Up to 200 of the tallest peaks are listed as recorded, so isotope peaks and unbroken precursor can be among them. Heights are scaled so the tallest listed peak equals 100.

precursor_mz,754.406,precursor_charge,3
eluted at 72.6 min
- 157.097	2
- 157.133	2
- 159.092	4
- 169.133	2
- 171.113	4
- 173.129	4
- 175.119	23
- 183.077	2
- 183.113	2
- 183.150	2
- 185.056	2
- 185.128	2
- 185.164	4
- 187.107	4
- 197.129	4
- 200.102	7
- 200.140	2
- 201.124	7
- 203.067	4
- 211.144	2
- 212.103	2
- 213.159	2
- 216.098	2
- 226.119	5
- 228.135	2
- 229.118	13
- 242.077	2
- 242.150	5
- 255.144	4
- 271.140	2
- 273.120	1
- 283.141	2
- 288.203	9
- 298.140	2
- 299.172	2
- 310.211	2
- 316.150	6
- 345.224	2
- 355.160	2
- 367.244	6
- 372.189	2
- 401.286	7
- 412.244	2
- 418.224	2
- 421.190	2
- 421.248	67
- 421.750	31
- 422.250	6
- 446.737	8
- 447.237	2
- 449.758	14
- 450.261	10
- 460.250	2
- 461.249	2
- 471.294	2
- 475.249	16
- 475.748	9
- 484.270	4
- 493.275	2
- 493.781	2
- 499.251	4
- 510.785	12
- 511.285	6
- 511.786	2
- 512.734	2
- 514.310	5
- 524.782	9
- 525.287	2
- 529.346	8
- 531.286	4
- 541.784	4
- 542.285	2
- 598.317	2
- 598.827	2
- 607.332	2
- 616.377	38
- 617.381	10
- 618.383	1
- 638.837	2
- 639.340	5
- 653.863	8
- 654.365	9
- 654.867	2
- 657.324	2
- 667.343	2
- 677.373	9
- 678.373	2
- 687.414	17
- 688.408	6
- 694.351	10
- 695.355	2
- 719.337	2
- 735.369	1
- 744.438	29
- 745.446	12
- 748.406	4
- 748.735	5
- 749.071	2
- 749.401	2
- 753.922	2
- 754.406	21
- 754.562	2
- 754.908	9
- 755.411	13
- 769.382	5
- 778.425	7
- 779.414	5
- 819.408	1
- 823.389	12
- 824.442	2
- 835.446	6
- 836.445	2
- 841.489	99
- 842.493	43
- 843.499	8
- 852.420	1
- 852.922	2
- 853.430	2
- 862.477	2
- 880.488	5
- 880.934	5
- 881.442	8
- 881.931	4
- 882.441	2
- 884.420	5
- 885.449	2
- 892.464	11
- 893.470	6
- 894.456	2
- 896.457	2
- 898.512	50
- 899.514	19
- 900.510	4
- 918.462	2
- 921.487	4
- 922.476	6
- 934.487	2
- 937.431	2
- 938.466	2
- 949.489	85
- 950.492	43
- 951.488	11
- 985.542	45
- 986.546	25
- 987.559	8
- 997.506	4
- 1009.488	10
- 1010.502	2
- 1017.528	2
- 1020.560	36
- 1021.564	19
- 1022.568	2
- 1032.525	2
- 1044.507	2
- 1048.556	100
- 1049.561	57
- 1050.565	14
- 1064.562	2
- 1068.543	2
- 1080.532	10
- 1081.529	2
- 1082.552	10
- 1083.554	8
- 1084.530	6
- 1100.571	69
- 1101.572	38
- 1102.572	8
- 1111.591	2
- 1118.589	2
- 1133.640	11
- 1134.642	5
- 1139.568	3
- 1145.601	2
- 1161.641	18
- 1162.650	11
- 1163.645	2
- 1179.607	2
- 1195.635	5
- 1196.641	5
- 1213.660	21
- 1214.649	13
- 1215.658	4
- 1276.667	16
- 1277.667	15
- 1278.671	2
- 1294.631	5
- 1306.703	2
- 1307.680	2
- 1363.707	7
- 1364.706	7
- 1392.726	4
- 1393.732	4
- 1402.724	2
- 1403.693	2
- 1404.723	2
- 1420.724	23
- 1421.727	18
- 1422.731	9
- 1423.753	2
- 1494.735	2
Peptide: RPIFYTGGGVIN[Deamidated]SGPGASQLLR
Probability correct: 99%
Theoretical neutral mass: 2260.1964 Da
Intensity explained: 81%
Protein match: Acetolactate synthase (Pden_2169, A1B417)
Location: 198-219
Order taken from the database: R1-I3
Fragment matches: int(GV) (157.097); y1 (175.119); int(PI-CO) (183.150); int(N[Deamidated]S-H2O) (185.056); int(VI-CO) (185.164); int(IN[Deamidated]-CO) (201.124); int(N[Deamidated]S) (203.067); int(PI) (211.144); int(GPG) (212.103); int(VI) (213.159); int(SQ) (216.098); int(PGA) (226.119); int(IN[Deamidated]) (229.118); int(QL) (242.150); int(GGGV) (271.140); int(TGGG) (273.120); int(GPGA) (283.141); y2 (288.203); int(IN[Deamidated]S-H2O) (298.140); int(IN[Deamidated]S) (316.150); b3 (367.244); y3 (401.286); y8-H2O(2+) (412.244); b7(2+) (418.224); y8(2+) (421.248); y8(2+) M+1 (421.750); y8(2+) M+2 (422.250); b8(2+) (446.737); b8(2+) M+1 (447.237); y9(2+) (449.758); y9(2+) M+1 (450.261); b9(2+) (475.249); b9(2+) M+1 (475.748); y10-H2O(2+) (484.270); y10(2+) (493.275); y10(2+) M+1 (493.781); b4 (514.310); b10(2+) (524.782); b10(2+) M+1 (525.287); y4 (529.346); y11-H2O(2+) (541.784); y11-H2O(2+) M+1 (542.285); y12(2+) (607.332); y5 (616.377); y5 M+1 (617.381); y5 M+2 (618.383); b12(2+) (638.837); b5 (677.373); b5 M+1 (678.373); y6 (687.414); y7 (744.438); y7 M+1 (745.446); prec-H2O(3+) (748.406); prec-H2O(3+) M+1 (748.735); prec-H2O(3+) M+2 (749.071); prec-H2O(3+) M+3 (749.401); prec(3+) (754.406); b6 (778.425); b7 (835.446); b7 M+1 (836.445); y8 (841.489); y8 M+1 (842.493); y8 M+2 (843.499); b8 (892.464); b8 M+1 (893.470); y9 (898.512); y9 M+1 (899.514); y9 M+2 (900.510); b9 (949.489); b9 M+1 (950.492); b9 M+2 (951.488); y10 (985.542); y10 M+1 (986.546); a10 (1020.560); a10 M+1 (1021.564); a10 M+2 (1022.568); b10 (1048.556); b10 M+1 (1049.561); b10 M+2 (1050.565); y11-H2O (1082.552); y11-H2O M+1 (1083.554); y11 (1100.571); y11 M+1 (1101.572); y11 M+2 (1102.572); a11 (1133.640); a11 M+1 (1134.642); b11 (1161.641); b11 M+1 (1162.650); b11 M+2 (1163.645); y12-H2O (1195.635); y12-H2O M+1 (1196.641); y12 (1213.660); b12 (1276.667); b12 M+1 (1277.667); b12 M+2 (1278.671); b13 (1363.707); b13 M+1 (1364.706); a14 (1392.726); a14 M+1 (1393.732); b14-NH3 (1403.693); b14 (1420.724); b14 M+1 (1421.727); b14 M+2 (1422.731)

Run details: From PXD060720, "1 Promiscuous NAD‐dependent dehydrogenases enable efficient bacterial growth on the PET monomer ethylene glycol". Biological source: Paracoccus denitrificans SD1. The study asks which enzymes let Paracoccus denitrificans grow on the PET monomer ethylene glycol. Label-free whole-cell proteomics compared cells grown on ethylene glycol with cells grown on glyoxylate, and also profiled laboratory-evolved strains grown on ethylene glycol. Sample conditions: material: cells. The protease used was trypsin. Mass spectrometer: Orbitrap Exploris 480. Fragmentation method: HCD.